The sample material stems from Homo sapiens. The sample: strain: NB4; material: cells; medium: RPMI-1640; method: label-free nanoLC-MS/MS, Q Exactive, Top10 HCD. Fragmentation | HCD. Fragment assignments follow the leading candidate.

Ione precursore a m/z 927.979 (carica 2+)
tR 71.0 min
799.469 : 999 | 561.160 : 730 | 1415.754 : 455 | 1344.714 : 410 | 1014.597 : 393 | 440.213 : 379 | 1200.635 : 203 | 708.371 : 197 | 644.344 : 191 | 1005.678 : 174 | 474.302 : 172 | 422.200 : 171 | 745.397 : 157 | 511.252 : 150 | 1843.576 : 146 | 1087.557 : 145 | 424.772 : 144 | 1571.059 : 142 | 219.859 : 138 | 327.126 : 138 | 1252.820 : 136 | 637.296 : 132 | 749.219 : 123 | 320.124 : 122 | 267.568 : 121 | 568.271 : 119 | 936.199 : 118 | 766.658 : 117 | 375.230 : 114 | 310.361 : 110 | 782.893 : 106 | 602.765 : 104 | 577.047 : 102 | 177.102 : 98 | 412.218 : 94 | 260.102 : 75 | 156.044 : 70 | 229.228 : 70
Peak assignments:
b3	327.126
y3	375.230
a4	412.218
b4-H2O	422.200
b4	440.213
y4	474.302
b5	511.252
b6	568.271
b7-H2O	637.296
y12²⁺	644.344
y14²⁺	708.371
y7	799.469
y9	1014.597
y11	1200.635
y13	1344.714
y14	1415.754
Suggested sequence: [Gln->pyro-Glu]-QQSIAGSADSKPIDVSRL
Posterior probability: 99%
Modified residues: cyclisation to pyroglutamate on the N-terminus
Calculated monoisotopic mass: 1853.9483 Da
Explained intensity: 57%
Backbone bonds with an ion: 9 of 17
Precursor neutral mass: 1853.943 Da
Residues whose order the peaks leave open: Q1-S3, A8-D9, S10-K11, P12-D14, S16-L18